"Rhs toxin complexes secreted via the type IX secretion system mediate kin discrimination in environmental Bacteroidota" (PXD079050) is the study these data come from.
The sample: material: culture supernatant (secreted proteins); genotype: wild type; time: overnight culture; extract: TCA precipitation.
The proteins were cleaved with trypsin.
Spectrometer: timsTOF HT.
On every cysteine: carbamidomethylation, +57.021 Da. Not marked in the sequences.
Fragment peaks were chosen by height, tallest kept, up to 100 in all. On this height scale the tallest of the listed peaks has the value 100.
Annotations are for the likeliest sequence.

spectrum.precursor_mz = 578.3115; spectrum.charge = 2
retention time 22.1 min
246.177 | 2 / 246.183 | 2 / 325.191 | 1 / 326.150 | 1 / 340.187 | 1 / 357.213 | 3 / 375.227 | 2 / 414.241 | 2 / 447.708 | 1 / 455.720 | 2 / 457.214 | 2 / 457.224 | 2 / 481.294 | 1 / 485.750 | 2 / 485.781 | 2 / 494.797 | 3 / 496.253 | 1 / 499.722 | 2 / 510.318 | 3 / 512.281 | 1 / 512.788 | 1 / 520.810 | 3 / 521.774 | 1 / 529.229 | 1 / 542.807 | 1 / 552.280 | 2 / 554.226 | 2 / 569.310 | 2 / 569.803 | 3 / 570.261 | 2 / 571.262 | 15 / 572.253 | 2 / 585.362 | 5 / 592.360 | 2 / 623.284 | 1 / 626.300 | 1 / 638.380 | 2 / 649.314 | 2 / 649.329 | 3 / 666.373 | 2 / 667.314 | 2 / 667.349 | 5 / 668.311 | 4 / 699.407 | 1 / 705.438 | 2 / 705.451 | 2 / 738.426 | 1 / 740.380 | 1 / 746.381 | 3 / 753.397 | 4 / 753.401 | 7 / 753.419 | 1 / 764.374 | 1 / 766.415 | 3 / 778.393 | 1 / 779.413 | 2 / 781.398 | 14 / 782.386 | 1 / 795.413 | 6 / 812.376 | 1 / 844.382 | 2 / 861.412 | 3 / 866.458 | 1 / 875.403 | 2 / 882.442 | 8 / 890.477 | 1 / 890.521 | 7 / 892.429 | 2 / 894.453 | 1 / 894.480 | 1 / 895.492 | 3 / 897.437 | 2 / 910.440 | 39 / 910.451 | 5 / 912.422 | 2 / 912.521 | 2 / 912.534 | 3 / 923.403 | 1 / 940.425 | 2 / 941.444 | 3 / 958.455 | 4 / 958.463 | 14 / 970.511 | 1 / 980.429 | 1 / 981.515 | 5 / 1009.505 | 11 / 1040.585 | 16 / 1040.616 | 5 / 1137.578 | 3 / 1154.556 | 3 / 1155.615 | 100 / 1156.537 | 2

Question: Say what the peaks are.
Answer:
- 246.183: y2 +VK
- 375.227: y3 +E
- 585.362: y5 +PI
- 699.407: y6 +N
- 912.521: y8 +GR
- 1040.585: y9 +Q
- 457.214: b4
- 571.262: b5 +N
- 668.311: b6 +P
- 781.398: b7 +I
- 910.440: b8 +E
- 455.720: b8²⁺
- 1009.505: b9 +V
- 357.213: y3-H2O
- 895.492: y8-NH3
- 512.281: y9-NH3²⁺
- 554.226: b5-NH3
- 326.150: b6-NH3²⁺
- 764.374: b7-NH3
- 892.429: b8-H2O
- 496.253: b9-H2O²⁺
- 753.401: a7
- 882.442: a8
- 981.515: a9
- 569.310: prec-H2O²⁺
- 569.803: prec-NH3²⁺
- 1155.615: prec
- 325.191: internal-NPI
- 340.187: internal-PIE

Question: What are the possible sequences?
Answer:
1) DQGRNPIEVK (0.99)

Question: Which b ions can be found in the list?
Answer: b4, b5, b6, b7, b8 and b9.

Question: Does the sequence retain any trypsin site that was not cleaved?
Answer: Missed after R4; count 1.